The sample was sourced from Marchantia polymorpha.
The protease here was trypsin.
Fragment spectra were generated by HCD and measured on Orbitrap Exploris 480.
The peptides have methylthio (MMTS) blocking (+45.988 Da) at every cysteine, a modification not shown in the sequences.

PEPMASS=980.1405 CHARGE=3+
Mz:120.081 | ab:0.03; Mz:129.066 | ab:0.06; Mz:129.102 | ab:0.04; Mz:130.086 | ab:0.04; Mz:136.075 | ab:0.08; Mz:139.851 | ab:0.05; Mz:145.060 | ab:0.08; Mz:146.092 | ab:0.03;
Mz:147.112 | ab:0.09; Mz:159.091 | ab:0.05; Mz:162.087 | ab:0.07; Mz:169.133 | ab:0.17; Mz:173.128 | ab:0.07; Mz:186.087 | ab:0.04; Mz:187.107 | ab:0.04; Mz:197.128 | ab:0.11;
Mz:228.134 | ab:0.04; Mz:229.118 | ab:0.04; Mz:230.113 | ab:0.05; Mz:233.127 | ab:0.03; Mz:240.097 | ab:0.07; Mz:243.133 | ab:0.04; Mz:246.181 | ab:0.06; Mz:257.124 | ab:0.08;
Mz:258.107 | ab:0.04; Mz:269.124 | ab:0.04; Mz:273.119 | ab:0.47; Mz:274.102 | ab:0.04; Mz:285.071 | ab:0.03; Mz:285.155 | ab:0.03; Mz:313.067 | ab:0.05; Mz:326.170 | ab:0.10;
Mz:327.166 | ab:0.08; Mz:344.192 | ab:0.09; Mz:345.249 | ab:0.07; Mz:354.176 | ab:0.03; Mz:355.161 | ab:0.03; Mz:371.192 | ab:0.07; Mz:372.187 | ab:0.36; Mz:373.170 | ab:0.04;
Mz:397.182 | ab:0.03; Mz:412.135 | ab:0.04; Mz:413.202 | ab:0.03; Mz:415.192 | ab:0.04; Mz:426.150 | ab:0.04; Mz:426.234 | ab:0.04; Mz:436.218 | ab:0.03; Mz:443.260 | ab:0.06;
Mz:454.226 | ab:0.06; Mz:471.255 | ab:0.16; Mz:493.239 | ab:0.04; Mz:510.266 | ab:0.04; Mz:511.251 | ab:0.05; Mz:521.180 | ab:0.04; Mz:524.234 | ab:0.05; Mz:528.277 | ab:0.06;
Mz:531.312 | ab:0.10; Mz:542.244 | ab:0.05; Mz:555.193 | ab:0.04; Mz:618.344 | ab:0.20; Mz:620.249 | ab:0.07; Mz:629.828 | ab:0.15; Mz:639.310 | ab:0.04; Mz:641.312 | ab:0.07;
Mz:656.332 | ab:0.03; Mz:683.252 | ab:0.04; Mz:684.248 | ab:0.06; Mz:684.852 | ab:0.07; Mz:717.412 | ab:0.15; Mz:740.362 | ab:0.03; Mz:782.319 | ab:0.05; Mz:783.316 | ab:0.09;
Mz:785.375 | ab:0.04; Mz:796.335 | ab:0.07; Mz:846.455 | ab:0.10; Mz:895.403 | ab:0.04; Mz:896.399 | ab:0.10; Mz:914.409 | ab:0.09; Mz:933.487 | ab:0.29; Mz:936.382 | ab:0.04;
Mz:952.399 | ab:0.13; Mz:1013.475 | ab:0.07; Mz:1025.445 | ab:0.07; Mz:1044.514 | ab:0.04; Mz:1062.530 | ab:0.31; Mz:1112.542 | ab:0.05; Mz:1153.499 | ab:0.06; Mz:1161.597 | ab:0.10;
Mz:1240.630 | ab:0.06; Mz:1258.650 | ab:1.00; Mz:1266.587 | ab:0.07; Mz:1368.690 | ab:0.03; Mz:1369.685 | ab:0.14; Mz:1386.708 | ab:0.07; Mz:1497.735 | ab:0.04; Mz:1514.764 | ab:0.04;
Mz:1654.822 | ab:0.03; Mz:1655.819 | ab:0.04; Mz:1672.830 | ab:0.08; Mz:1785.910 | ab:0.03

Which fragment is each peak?
129.102 y1-H2O; 130.086 y1-NH3; 136.075 immonium Y; 145.060 b2; 147.112 y1; 169.133 int PV-CO; 173.128 y3^2+; 186.087 int GQ; 187.107 int VS; 197.128 int PV; 228.134 int QV; 229.118 int VE; 230.113 int TQ; 240.097 int EQ-H2O; 243.133 int LE; 246.181 y2; 257.124 int QQ; 258.107 int EQ; 273.119 b3; 274.102 int SGE; 285.071 int CY-CO; 285.155 int GQV; 313.067 int CY; 326.170 int PVE; 344.192 a4; 345.249 y3; 354.176 b4-H2O; 355.161 b4-NH3; 371.192 int LEQ; 372.187 b4; 373.170 int EVSG; 412.135 int VCY; 413.202 int PVES; 415.192 int GTQQ; 426.150 int CYL; 443.260 a5; 454.226 b5-NH3; 471.255 b5; 531.312 y5; 542.244 int PVESE; 555.193 int CYLE; 618.344 y6; 620.249 b6; 629.828 y12^2+; 641.312 int PVESEV; 684.852 y13-H2O^2+; 717.412 y7; 783.316 b7; 846.455 y8; 896.399 b8; 933.487 y9; 1025.445 b9; 1044.514 y10-H2O; 1062.530 y10; 1153.499 b10; 1161.597 y11; 1240.630 y12-H2O; 1258.650 y12; 1266.587 b11; 1368.690 y13-H2O; 1369.685 y13-NH3; 1386.708 y13; 1497.735 y14-NH3; 1514.764 y14; 1654.822 y16-H2O; 1655.819 y16-NH3; 1672.830 y16; 1785.910 y17

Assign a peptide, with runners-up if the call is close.
SGQVVCYLEQLGTQQPVESEVSGEVVK [99%]

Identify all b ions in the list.
b2, b3, b4, b5, b6, b7, b8, b9, b10 and b11.

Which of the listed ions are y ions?
y1, y2, y3, y5, y6, y7, y8, y9, y10, y11, y12, y13, y14, y16 and y17.

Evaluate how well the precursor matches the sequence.
-3.5 ppm, based on a calculated m/z of 980.1439.